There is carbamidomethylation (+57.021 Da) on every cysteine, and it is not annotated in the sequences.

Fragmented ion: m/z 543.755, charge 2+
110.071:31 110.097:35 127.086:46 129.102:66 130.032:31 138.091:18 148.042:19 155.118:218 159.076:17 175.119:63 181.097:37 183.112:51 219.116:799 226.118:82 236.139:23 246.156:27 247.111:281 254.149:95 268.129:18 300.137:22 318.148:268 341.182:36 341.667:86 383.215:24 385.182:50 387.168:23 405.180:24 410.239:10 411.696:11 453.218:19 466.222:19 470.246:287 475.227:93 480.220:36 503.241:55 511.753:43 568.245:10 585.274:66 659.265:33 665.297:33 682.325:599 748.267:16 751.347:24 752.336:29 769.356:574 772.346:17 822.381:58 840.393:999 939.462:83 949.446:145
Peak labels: 175.119 (y1); 246.156 (y2); 383.215 (y3); 470.246 (y4); 585.274 (y5); 682.325 (y6); 341.667 (y6^2); 769.356 (y7); 385.182 (y7^2); 840.393 (y8); 939.462 (y9); 247.111 (b2); 318.148 (b3); 405.180 (b4); 453.218 (y4-17); 568.245 (y5-17); 665.297 (y6-17); 751.347 (y7-18); 752.336 (y7-17); 822.381 (y8-18); 411.696 (y8-18^2); 183.112 (b2-64); 254.149 (b3-64); 300.137 (b3-18); 341.182 (b4-64); 387.168 (b4-18); 219.116 (a2); 511.753 (parent-64^2); 159.076 (internal AS); 110.071 (imm. H)
Match: M(ox)VASPDSHAR
Estimated probability: 99%
Chemical formula: C43H71N15O16S | Bonds covered: 9 of 9 | Protein: Alpha-sarcoglycan (SGCA, Q16586) | Protein's organism: Homo sapiens | Observed mass: 1085.495 Da

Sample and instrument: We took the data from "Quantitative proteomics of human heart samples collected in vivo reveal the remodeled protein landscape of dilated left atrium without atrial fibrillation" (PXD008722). Species: Homo sapiens. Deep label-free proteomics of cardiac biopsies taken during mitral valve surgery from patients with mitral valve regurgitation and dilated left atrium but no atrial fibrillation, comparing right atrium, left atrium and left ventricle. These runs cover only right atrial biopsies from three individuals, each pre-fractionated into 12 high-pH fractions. Sample details: material: right atrium biopsy; clinical group: mitral valve regurgitation; fraction: 4. The protease here was trypsin. Recorded with HCD fragmentation (instrument: Q Exactive).